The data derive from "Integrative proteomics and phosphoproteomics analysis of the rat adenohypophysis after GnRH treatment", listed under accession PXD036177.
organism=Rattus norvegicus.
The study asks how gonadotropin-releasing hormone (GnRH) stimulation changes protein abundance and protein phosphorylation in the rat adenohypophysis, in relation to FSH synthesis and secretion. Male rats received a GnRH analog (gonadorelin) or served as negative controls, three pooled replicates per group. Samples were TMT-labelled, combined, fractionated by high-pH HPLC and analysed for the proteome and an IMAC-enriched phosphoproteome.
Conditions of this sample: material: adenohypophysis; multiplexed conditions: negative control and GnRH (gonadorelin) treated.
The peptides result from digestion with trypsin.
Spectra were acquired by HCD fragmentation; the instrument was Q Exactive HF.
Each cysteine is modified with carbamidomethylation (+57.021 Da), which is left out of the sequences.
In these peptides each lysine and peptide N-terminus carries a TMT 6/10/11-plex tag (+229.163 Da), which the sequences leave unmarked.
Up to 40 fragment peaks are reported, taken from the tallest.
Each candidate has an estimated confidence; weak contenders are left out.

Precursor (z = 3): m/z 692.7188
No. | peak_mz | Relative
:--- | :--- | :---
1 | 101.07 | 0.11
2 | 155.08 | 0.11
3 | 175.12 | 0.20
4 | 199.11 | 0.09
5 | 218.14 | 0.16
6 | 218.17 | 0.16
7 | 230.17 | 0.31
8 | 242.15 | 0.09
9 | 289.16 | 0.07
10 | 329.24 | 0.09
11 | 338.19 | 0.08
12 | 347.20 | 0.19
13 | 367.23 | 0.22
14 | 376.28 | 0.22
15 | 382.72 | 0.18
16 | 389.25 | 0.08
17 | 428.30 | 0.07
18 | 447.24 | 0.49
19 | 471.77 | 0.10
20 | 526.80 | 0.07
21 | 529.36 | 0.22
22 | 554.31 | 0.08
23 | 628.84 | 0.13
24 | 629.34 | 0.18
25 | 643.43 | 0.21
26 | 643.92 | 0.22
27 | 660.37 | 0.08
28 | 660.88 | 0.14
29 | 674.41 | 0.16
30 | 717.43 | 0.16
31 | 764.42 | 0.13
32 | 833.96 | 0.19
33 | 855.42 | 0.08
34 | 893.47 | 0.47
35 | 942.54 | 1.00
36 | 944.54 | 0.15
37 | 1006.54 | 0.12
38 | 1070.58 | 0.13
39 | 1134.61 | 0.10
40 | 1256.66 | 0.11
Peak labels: y1 +R at 175.12, y3 +TL at 389.25, y6 +TQV at 717.43, y8 +PQ at 942.54, y8²⁺ at 471.77, b1 +H at 367.23, b5²⁺ at 347.20, b6 +A at 764.42, b6²⁺ at 382.72, b7 +E at 893.47, b7²⁺ at 447.24, b8 +I at 1006.54, b9 +Q at 1134.61, y9-H2O²⁺ at 526.80, b5-H2O²⁺ at 338.19, internal IQ at 242.15, Q immonium at 101.07, whole tag at 230.17
Matches:
* HPASAAEIQPQTQVTLR (0.99)
Error: +0.9 ppm; Intensity explained: 58%; Bonds covered: 9 of 16; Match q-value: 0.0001; From protein: Inactive tyrosine-protein kinase 7 (Ptk7, A0A8I6ALM9); Measured neutral mass: 2075.135 Da; Residues the ladder does not order: P2-A5, P10-Q11, T12-V14, T15-L16